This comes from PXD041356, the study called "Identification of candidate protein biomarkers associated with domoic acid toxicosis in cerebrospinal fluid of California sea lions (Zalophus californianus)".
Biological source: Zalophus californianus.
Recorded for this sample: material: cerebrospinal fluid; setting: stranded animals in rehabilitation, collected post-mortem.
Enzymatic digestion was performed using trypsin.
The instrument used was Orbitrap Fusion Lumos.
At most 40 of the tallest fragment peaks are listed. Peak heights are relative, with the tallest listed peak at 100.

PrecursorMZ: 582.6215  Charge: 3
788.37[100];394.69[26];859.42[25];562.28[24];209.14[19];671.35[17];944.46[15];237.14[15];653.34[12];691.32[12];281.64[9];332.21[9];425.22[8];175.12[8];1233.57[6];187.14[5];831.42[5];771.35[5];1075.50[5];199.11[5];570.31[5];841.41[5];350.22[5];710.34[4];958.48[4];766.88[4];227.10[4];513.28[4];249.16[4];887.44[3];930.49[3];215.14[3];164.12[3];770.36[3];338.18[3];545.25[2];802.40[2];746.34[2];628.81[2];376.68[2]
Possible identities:
1. HVLYGTMGVPEHSYR - 99%
Precursor error: +4.1 ppm; Organism: Zalophus californianus; Order not shown by the fragments: H1-V2
Assigned peaks:
788.37[100] = y6;394.69[26] = y6^2;859.42[25] = b8;562.28[24] = y4;209.14[19] = a2;671.35[17] = b6;944.46[15] = y8;237.14[15] = b2;653.34[12] = b6-H2O;691.32[12] = y5;281.64[9] = y4^2;332.21[9] = b3-H2O;425.22[8] = y3;175.12[8] = y1;1233.57[6] = y11;187.14[5] = none;831.42[5] = a8;771.35[5] = y6-NH3;1075.50[5] = y9;199.11[5] = internal PE-CO;570.31[5] = b5;841.41[5] = b8-H2O;350.22[5] = b3;710.34[4] = none;958.48[4] = b9;766.88[4] = none;227.10[4] = internal PE;513.28[4] = b4;249.16[4] = none;887.44[3] = y7;930.49[3] = a9;215.14[3] = none;164.12[3] = none;770.36[3] = y6-H2O;338.18[3] = y2;545.25[2] = y4-NH3;802.40[2] = b7;746.34[2] = none;628.81[2] = none;376.68[2] = none